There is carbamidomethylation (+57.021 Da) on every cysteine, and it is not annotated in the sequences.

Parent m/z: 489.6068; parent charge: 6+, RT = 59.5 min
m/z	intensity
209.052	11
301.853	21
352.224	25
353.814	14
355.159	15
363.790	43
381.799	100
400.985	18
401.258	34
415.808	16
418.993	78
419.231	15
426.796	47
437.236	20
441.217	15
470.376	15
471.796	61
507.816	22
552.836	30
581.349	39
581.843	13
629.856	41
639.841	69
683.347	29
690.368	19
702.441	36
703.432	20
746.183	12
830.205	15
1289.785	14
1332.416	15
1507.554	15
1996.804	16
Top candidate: VVLRPHVVFGGPTPPTPEQLKELHER
Confidence: 90%
Next best: none
Precursor error: -3.8 ppm
Share of listed intensity explained: 30%
Protein: OsmC family protein (NITMOv2_0455, A0A0K2G7D7)
Position in protein: 104-129
Species: Nitrospira moscoviensis
Residues the ladder does not order: V1-H6, V8-G10, P12-P15, P17-K21, E22-L23, H24-R26
Annotated peaks:
209.052	11	?
301.853	21	?
352.224	25	?
353.814	14	?
355.159	15	PEQ internal
363.790	43	?
381.799	100	?
400.985	18	?
401.258	34	b7 2+
415.808	16	?
418.993	78	?
419.231	15	?
426.796	47	?
437.236	20	?
441.217	15	y3
470.376	15	?
471.796	61	?
507.816	22	?
552.836	30	b10 2+
581.349	39	b11 2+
581.843	13	?
629.856	41	?
639.841	69	y10 2+
683.347	29	y5
690.368	19	y11 2+
702.441	36	b6
703.432	20	?
746.183	12	?
830.205	15	?
1289.785	14	?
1332.416	15	?
1507.554	15	?
1996.804	16	?

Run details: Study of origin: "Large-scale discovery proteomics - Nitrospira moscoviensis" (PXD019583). Sample source (organism): Nitrospira moscoviensis. The sample: run type: fraction series; strain: M-1; genome: NZ_CP011801.1; material: cells; medium: NOB mineral salts medium with nitrite; setting: membrane bioreactor, steady state; extract: soluble protein fraction, high pH reversed-phase fractionated; fraction: high pH fraction 7. Protease: trypsin. Acquired on Q Exactive.